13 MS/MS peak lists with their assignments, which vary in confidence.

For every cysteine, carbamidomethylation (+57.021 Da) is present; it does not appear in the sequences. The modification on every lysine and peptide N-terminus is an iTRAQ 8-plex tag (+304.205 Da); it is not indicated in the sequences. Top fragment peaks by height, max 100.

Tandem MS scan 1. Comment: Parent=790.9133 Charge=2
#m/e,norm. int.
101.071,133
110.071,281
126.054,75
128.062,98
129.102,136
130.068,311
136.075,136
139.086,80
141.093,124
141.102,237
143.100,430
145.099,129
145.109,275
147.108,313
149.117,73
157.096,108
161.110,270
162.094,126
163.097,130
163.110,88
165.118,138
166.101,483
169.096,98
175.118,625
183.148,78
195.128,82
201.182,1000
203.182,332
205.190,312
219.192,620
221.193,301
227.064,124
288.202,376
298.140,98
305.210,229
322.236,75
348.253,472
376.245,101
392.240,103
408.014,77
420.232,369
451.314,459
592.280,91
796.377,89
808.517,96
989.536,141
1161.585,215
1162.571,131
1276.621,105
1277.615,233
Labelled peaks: 175.118 [y1 +R], 288.202 [y2 +L], 989.536 [y9], 1161.585 [y11 +GD], 420.232 [b1 +D], 592.280 [b3 +GD], 796.377 [b5 +GF], 392.240 [a1], 305.210 [tag ion]
Candidates, best first: {"DGDGFISPAELR": 0.90}
Chemical formula: C62[13C]7H109N18[15N]O23; Backbone bonds with an ion: 5 of 11; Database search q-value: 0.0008; From protein: Calmodulin-related protein 97A (Acam, P49258); Residues: 95-106; Stretches of unproven order: G2-D3, G4-F5, I6-E10

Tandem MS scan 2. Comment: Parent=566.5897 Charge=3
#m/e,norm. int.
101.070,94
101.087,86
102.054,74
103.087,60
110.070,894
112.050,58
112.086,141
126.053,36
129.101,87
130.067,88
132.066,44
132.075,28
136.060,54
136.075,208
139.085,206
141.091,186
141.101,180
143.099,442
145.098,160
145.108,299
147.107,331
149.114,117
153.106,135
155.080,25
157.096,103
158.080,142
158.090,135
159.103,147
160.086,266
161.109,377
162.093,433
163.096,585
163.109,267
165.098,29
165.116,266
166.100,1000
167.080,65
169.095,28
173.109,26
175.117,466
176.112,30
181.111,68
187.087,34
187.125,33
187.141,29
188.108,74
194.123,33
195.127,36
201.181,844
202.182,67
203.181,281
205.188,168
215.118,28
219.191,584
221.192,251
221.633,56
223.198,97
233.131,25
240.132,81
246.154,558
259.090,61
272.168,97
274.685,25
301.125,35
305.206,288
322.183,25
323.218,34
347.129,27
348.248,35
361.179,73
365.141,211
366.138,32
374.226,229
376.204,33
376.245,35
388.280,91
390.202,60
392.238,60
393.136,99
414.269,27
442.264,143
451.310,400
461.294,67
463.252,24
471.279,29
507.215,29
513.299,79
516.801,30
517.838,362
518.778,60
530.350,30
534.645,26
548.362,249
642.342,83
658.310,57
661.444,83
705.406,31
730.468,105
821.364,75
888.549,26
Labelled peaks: 175.117 [y1 +R], 246.154 [y2 +A], 361.179 [y3 +D], 442.264 [b1 +H], 221.633 [b1(2+)], 513.299 [b2 +A], 642.342 [b3 +E], 390.202 [b4(2+) +H], 158.090 [y1-NH3], 658.310 [y6-H3PO4], 821.364 [y7-H3PO4], 414.269 [a1], 102.054 [imm E], 110.070 [imm H], 112.086 [imm R-NH3], 136.075 [imm Y], 305.206 [tag ion]
Candidates, best first: {"HAEHYS[Phospho]LDDAR": 0.55, "HAEHY[Phospho]SLDDAR": 0.40}
The peaks do not settle the modification site.
From protein: Tubulin glycylase 3B (TTLL3B, Q9VM92); Residues: 327-337

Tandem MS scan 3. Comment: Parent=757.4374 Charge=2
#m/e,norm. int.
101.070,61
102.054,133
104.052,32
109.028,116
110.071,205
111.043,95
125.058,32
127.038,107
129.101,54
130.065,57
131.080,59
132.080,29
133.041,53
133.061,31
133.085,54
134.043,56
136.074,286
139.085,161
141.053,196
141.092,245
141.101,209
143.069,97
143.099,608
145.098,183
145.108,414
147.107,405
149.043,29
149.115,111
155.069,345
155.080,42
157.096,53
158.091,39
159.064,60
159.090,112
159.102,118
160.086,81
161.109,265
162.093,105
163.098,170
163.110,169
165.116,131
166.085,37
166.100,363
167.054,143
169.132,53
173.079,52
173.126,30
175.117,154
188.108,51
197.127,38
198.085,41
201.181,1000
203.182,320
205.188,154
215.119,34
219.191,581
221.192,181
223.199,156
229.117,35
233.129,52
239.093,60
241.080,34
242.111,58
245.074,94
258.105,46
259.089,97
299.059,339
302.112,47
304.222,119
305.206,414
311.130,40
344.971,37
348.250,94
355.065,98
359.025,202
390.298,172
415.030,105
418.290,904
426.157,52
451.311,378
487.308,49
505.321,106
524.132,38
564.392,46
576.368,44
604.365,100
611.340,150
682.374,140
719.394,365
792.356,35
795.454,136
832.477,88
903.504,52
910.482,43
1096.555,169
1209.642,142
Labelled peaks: 451.311 [y1 +K], 611.340 [y2 +C], 682.374 [y3 +A], 795.454 [y4 +L], 910.482 [y5 +D], 1096.555 [y6 +W], 418.290 [b1 +I], 604.365 [b2 +W], 719.394 [b3 +D], 832.477 [b4 +L], 903.504 [b5 +A], 390.298 [a1], 576.368 [a2], 133.041 [imm C(cam)], 159.090 [imm W], 305.206 [tag ion]
Candidates, best first: {"IWDLACK": 0.99}
Chemical formula: C55[13C]14H112N16[15N]2O17S; Backbone bonds with an ion: 6 of 6; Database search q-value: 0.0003; From protein: Small ribosomal subunit protein RACK1 (Rack1, O18640); Residues: 259-265; Stretches of unproven order: none

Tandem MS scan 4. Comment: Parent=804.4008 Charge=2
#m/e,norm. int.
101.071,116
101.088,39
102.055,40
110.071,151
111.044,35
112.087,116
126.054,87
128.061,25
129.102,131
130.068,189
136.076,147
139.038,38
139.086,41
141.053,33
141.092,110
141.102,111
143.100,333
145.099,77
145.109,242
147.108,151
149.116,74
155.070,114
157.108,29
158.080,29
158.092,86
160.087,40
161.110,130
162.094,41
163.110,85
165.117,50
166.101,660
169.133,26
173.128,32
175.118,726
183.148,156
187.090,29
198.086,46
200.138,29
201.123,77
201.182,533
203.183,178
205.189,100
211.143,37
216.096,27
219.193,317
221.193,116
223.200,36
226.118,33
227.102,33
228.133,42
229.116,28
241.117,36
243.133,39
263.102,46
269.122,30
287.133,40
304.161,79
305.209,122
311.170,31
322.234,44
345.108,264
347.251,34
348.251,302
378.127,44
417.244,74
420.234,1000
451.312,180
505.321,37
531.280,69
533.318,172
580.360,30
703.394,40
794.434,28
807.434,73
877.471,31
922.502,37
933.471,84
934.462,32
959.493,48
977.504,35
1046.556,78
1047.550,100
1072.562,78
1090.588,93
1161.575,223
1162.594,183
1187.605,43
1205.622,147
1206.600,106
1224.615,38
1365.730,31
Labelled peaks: 175.118 [y1 +R], 304.161 [y2 +E], 417.244 [y3 +L], 531.280 [y4 +N], 807.434 [y6 +YL], 420.234 [b1 +D], 533.318 [b2 +I], 157.108 [y1-H2O], 158.092 [y1-NH3], 287.133 [y2-NH3], 977.504 [y8-H3PO4], 1090.588 [y9-H3PO4], 703.394 [b4-H3PO4], 505.321 [a2], 102.055 [imm E], 112.087 [imm R-NH3], 136.076 [imm Y], 305.209 [tag ion]
Candidates, best first: {"DITS[Phospho]YLNLER": 0.75, "DIT[Phospho]SYLNLER": 0.20}
The peaks do not settle the modification site.

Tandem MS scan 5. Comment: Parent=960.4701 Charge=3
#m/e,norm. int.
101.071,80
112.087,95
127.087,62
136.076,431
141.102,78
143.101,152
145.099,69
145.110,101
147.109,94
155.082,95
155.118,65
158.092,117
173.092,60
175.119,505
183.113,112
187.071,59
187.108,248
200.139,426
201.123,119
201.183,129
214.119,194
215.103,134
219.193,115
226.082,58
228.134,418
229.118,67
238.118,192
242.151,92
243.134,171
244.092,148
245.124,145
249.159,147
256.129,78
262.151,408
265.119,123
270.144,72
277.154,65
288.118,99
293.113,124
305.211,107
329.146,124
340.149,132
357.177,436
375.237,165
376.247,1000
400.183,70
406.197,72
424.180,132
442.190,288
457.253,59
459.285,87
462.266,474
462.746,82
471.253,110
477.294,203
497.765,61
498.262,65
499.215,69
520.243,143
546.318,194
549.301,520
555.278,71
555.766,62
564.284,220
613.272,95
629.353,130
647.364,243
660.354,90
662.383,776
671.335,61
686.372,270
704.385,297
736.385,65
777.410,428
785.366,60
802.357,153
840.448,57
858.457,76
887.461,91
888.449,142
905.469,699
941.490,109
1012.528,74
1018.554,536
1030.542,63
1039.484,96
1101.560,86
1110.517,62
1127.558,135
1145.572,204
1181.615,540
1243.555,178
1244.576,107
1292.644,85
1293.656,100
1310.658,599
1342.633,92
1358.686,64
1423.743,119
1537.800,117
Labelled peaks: 175.119 [y1 +R], 262.151 [y2 +S], 375.237 [y3 +L], 462.266 [y4 +S], 549.301 [y5 +S], 662.383 [y6 +L], 777.410 [y7 +D], 905.469 [y8 +Q], 1018.554 [y9 +I], 1181.615 [y10 +Y], 1310.658 [y11 +E], 1423.743 [y12 +I], 1537.800 [y13 +N], 376.247 [b1 +A], 477.294 [b2 +T], 802.357 [b5 +S[Phospho]TG], 1243.555 [b10], 1342.633 [b11 +V], 158.092 [y1-NH3], 245.124 [y2-NH3], 887.461 [y8-H2O], 888.449 [y8-NH3], 1292.644 [y11-H2O], 459.285 [b2-H2O], 546.318 [b3-H3PO4], 647.364 [b4-H3PO4], 704.385 [b5-H3PO4], 858.457 [b7-H3PO4], 1039.484 [b8-H2O], 1030.542 [b9-H3PO4], 1110.517 [b9-H2O], 1145.572 [b10-H3PO4], 1358.686 [b12-H3PO4], 127.087 [internal-GP-CO], 155.082 [internal-GP], 173.092 [internal-TA], 183.113 [internal-LS-H2O], 187.071 [internal-AD], 187.108 [internal-DV-CO], 200.139 [internal-NI-CO], 201.123 [internal-LS], 214.119 [internal-VN], 215.103 [internal-DV], 228.134 [internal-NI], 229.118 [internal-DL], 238.118 [internal-TGP-H2O], 242.151 [internal-IQ], 243.134 [internal-IE], 244.092 [internal-QD], 249.159 [internal-YI-CO], 256.129 [internal-TGP], 265.119 [internal-EY-CO], 277.154 [internal-YI], 288.118 [internal-TAD], 293.113 [internal-EY], 329.146 [internal-DVN], 357.177 [internal-NIE], 400.183 [internal-ADVN], 406.197 [internal-IEY], 442.190 [internal-PGTAD], 520.243 [internal-NIEY], 101.071 [imm Q], 112.087 [imm R-NH3], 136.076 [imm Y], 305.211 [tag ion], 1293.656 [y11-H2O+i]
Candidates, best first: {"ATS[Phospho]TGPGTADVNIEYIQDLSSLSR": 0.70, "ATST[Phospho]GPGTADVNIEYIQDLSSLSR": 0.25}
The peaks do not settle the modification site.
From protein: Paramyosin, long form (Prm, P35415); Residues: 16-39

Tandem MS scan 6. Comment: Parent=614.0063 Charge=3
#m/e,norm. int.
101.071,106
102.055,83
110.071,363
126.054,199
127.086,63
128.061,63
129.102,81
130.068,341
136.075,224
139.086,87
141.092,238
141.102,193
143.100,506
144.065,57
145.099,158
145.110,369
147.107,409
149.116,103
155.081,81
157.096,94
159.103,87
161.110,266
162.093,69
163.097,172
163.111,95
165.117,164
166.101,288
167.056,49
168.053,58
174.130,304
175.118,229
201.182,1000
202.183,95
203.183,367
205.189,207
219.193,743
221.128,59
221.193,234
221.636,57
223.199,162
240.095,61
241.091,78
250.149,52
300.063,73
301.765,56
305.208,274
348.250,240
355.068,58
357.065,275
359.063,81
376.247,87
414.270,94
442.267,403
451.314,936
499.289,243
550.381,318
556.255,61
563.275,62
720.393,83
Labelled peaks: 451.314 [y1 +K], 550.381 [y2 +V], 442.267 [b1 +H], 221.636 [b1(2+)], 499.289 [b2 +G], 250.149 [b2(2+)], 563.275 [b8-H2O(2+)], 414.270 [a1], 102.055 [imm E], 110.071 [imm H], 305.208 [tag ion]
Candidates, best first: {"HGPTSEETFVK": 0.90}
Chemical formula: C68[13C]14H130N20[15N]2O25; Backbone bonds with an ion: 4 of 10; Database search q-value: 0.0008; From protein: Ubiquitin carboxyl-terminal hydrolase (Uch, P35122); Residues: 188-198; Stretches of unproven order: P3-F9

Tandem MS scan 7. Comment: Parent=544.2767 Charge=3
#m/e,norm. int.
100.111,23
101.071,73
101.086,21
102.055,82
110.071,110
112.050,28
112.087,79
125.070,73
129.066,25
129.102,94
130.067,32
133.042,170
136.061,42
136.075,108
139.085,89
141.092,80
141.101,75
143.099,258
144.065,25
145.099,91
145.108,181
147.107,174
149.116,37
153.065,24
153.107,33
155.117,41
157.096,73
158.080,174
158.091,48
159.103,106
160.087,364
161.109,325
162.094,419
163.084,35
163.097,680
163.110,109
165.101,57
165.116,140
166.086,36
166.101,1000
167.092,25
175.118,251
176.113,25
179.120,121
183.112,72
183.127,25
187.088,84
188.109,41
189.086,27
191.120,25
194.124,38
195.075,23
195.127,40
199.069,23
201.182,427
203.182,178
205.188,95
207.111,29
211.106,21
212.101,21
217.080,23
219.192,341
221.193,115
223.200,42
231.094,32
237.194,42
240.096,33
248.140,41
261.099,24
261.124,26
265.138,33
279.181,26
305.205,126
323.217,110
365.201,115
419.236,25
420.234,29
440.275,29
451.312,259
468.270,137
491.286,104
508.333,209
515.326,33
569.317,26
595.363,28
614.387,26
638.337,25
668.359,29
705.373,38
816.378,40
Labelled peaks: 451.312 [y1 +K], 508.333 [y2 +G], 668.359 [y3 +C], 468.270 [b1 +Y], 569.317 [b2 +T], 816.378 [b4 +CS], 440.275 [a1], 133.042 [imm C(cam)], 136.075 [imm Y]
Candidates, best first: {"YTCSFCGK": 0.90}
Chemical formula: C57[13C]14H111N17[15N]2O20S2; Backbone bonds with an ion: 6 of 7; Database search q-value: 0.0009; From protein: Large ribosomal subunit protein eL43 (RpL37A, Q9VMU4); Residues: 37-44; Stretches of unproven order: C3-S4

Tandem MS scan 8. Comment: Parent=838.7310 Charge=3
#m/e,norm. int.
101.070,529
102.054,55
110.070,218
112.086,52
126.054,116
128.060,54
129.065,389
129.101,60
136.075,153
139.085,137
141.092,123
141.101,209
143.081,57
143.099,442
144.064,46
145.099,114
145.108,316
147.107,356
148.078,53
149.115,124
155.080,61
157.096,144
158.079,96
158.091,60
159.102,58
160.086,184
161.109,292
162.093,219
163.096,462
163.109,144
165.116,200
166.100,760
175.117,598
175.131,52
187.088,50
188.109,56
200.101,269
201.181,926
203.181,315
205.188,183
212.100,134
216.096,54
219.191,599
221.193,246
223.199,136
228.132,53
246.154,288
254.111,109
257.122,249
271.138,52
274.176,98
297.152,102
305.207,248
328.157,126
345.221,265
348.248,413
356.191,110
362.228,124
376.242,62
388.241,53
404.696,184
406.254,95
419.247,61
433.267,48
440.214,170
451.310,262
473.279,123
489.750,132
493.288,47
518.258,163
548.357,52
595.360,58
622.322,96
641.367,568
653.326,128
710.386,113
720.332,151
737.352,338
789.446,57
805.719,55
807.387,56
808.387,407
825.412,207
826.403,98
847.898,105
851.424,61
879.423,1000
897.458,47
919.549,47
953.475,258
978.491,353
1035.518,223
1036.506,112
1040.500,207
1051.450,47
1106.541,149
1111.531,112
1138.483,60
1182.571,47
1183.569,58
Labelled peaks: 175.117 [y1 +R], 246.154 [y2 +A], 345.221 [y3 +V], 473.279 [y4 +Q], 641.367 [y6 +PA], 1051.450 [y10], 1138.483 [y11 +S], 406.254 [b1 +T], 493.288 [b2 +S], 622.322 [b3 +E], 737.352 [b4 +D], 808.387 [b5 +A], 879.423 [b6 +A], 978.491 [b7 +V], 1035.518 [b8 +G], 1106.541 [b9 +A], 158.091 [y1-NH3], 710.386 [y7-H3PO4], 825.412 [y8-H3PO4], 953.475 [y10-H3PO4], 1040.500 [y11-H3PO4], 1111.531 [y12-H3PO4], 1182.571 [y13-H3PO4], 216.096 [internal-ASG], 228.132 [internal-AVG], 257.122 [internal-GAQ], 271.138 [internal-AQA], 297.152 [internal-PAQ], 328.157 [internal-GAQA], 356.191 [internal-VGAQ], 101.070 [imm Q], 102.054 [imm E], 112.086 [imm R-NH3], 1183.569 [y13-H3PO4+i]
Candidates, best first: {"TSEDAAVGAQAASGADS[Phospho]PAQVAR": 0.99}
Chemical formula: C92[13C]7H165N31[15N]O42P; Backbone bonds with an ion: 16 of 22; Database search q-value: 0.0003; From protein: RNA polymerase II-associated factor 1 homolog (atms, Q9VN55); Residues: 397-419; Stretches of unproven order: Q10-A12, G14-S17, P18-A19

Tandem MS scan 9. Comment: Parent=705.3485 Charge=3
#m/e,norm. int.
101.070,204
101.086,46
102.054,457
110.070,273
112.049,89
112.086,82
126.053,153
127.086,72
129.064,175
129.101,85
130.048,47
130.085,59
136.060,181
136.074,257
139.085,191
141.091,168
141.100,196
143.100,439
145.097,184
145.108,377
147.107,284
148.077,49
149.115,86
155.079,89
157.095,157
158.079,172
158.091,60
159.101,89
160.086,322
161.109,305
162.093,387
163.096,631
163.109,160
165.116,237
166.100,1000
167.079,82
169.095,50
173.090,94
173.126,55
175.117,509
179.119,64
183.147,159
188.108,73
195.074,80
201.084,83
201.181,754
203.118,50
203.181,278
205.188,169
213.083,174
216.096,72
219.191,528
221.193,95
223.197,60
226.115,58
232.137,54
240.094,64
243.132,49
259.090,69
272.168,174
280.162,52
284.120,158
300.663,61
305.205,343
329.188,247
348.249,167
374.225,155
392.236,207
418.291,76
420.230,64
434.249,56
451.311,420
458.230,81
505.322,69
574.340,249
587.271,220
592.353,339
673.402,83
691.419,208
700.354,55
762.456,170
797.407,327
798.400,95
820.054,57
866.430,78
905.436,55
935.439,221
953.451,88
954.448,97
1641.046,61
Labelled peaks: 175.117 [y1 +R], 272.168 [y2 +P], 329.188 [y3 +G], 458.230 [y4 +E], 587.271 [y5 +E], 700.354 [y6 +I], 797.407 [y7 +P], 392.236 [b1 +S], 505.322 [b2 +L], 592.353 [b3 +S], 691.419 [b4 +V], 762.456 [b5 +A], 158.091 [y1-NH3], 866.430 [y8-H3PO4], 953.451 [y9-H3PO4], 574.340 [b3-H2O], 102.054 [imm E], 112.086 [imm R-NH3], 954.448 [y9-H3PO4+i]
Candidates, best first: {"SLSVAETASS[Phospho]PIEEGPR": 0.75, "SLSVAET[Phospho]ASSPIEEGPR": 0.15, "SLSVAETAS[Phospho]SPIEEGPR": 0.05}
The peaks do not settle the modification site.
From protein: Microtubule-associated protein futsch (futsch, Q9W596); Residues: 4143-4159

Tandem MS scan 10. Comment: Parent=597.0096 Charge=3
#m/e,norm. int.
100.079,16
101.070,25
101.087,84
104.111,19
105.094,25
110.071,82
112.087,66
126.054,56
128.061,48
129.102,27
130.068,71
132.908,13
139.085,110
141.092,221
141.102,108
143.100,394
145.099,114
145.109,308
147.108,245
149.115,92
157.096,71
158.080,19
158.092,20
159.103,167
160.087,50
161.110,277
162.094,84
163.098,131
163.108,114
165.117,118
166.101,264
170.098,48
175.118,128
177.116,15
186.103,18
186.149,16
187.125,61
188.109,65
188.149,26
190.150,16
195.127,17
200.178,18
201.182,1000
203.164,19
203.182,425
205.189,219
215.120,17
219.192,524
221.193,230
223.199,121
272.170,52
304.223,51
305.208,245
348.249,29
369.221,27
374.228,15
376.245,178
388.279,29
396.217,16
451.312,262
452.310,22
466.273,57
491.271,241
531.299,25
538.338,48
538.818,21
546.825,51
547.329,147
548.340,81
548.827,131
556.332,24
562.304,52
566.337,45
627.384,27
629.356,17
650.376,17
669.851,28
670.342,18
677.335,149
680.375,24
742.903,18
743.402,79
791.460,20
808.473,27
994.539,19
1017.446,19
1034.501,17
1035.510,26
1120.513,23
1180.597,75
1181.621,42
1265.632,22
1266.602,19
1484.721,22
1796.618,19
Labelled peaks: 451.312 [y1 +K], 566.337 [y2 +D], 680.375 [y3 +N], 376.245 [b1 +A], 491.271 [b2 +D], 562.304 [b3 +A], 677.335 [b4 +D], 669.851 [b7(2+) +KND], 348.249 [a1], 305.208 [tag ion]
Candidates, best first: {"ADADKNDK": 0.90}
Chemical formula: C55[13C]21H129N20[15N]3O25; Backbone bonds with an ion: 7 of 7; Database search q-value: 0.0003; From protein: Heat shock protein 83 (Hsp83, P02828); Residues: 635-642; Stretches of unproven order: none

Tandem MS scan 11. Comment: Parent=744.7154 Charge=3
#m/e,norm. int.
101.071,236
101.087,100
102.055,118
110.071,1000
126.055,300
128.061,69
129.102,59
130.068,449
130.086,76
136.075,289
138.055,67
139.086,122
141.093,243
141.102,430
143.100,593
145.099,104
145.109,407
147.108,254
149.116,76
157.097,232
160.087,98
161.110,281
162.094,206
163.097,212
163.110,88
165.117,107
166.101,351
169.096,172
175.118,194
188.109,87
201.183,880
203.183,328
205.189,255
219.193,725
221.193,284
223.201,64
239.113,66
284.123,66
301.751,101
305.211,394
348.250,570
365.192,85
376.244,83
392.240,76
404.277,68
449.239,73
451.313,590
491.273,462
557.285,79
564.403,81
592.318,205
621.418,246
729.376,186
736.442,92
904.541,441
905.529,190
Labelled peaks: 451.313 [y1 +K], 564.403 [y2 +L], 621.418 [y3 +G], 736.442 [y4 +D], 904.541 [y6 +PA], 376.244 [b1 +A], 491.273 [b2 +D], 592.318 [b3 +T], 729.376 [b4 +H], 365.192 [b4(2+)], 449.239 [b6-H3PO4(2+)], 348.250 [a1], 284.123 [internal-PAD], 110.071 [imm H], 305.211 [tag ion]
Candidates, best first: {"ADTHVS[Phospho]FSVPADGLK": 0.80, "ADTHVSFS[Phospho]VPADGLK": 0.10}
The peaks do not settle the modification site.
From protein: Trehalose transporter 1-like protein (Tret1l, Q8MKK4); Residues: 7-21

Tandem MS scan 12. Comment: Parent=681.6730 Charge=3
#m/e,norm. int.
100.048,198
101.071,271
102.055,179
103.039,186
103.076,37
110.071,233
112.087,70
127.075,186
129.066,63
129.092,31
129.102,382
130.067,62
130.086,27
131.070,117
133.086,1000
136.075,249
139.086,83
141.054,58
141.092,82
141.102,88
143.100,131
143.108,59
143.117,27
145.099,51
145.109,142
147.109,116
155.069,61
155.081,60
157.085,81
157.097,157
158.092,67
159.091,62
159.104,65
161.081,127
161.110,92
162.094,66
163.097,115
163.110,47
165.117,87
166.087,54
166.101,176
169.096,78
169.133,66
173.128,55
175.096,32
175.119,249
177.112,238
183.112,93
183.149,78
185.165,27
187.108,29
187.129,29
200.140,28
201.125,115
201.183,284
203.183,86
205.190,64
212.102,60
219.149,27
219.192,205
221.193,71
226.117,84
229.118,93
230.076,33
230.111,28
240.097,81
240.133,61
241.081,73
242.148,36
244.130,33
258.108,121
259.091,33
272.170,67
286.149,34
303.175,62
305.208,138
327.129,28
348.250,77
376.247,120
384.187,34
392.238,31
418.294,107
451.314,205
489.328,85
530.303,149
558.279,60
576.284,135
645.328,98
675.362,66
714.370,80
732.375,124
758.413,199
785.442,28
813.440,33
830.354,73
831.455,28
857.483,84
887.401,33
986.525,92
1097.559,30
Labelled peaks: 175.119 [y1 +R], 303.175 [y2 +Q], 530.303 [y4 +NI], 645.328 [y5 +D], 758.413 [y6 +L], 857.483 [y7 +V], 986.525 [y8 +E], 392.238 [b1 +S], 830.354 [b5], 158.092 [y1-NH3], 286.149 [y2-NH3], 1097.559 [y9-NH3], 576.284 [b3-H3PO4], 675.362 [b4-H3PO4], 732.375 [b5-H3PO4], 831.455 [b6-H3PO4], 101.071 [imm Q], 102.055 [imm E], 112.087 [imm R-NH3]
Candidates, best first: {"SS[Phospho]DVGVQEVLDNIQR": 0.85, "S[Phospho]SDVGVQEVLDNIQR": 0.05}
The peaks do not settle the modification site.
Chemical formula: C75[13C]7H140N24[15N]O33P; Backbone bonds with an ion: 9 of 14; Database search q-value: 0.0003; From protein: Uncharacterized protein (Dmel\CG14540, Q9VBJ6); Residues: 479-493; Stretches of unproven order: S2-G5, V6-Q7, N12-I13

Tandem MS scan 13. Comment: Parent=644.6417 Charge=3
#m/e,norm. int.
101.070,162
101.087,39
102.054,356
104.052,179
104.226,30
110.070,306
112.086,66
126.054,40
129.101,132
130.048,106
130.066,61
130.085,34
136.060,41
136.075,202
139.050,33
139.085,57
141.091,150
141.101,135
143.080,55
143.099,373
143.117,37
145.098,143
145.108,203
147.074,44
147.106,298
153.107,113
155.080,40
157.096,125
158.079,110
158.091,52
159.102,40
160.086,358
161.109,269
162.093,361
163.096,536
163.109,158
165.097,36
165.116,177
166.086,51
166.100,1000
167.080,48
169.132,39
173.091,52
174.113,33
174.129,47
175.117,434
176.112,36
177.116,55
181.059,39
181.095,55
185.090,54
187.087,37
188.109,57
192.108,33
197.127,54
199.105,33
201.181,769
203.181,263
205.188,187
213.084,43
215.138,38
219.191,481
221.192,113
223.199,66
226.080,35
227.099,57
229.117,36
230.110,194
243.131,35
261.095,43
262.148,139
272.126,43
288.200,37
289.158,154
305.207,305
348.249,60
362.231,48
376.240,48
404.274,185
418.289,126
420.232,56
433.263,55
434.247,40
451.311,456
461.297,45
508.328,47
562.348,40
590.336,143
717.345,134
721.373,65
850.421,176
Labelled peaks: 175.117 [y1 +R], 289.158 [y2 +N], 717.345 [y6], 404.274 [b1 +V], 461.297 [b2 +G], 590.336 [b3 +E], 721.373 [b4 +M], 850.421 [b5 +E], 158.091 [y1-NH3], 562.348 [a3], 102.054 [imm E], 104.052 [imm M], 112.086 [imm R-NH3], 305.207 [tag ion]
Candidates, best first: {"VGEMEAIT[Phospho]PTTENR": 0.90}
Chemical formula: C70[13C]7H131N21[15N]O31PS; Backbone bonds with an ion: 8 of 13; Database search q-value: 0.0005; From protein: GTPase-activating protein CdGAPr (CdGAPr, Q9VIS1); Residues: 1600-1613; Stretches of unproven order: A6-T8, P9-E12

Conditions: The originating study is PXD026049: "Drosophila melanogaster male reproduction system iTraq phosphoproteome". The specimen is from Drosophila melanogaster. Sample details: material: male reproductive system (testis, accessory gland, ejaculatory duct, ejaculatory bulb); extract: TiO2 phosphopeptide enrichment; mixed conditions: Wolbachia wMel-infected and uninfected males, 3 replicates each. The digestion used trypsin. Instrument and fragmentation method: Q Exactive HF, HCD.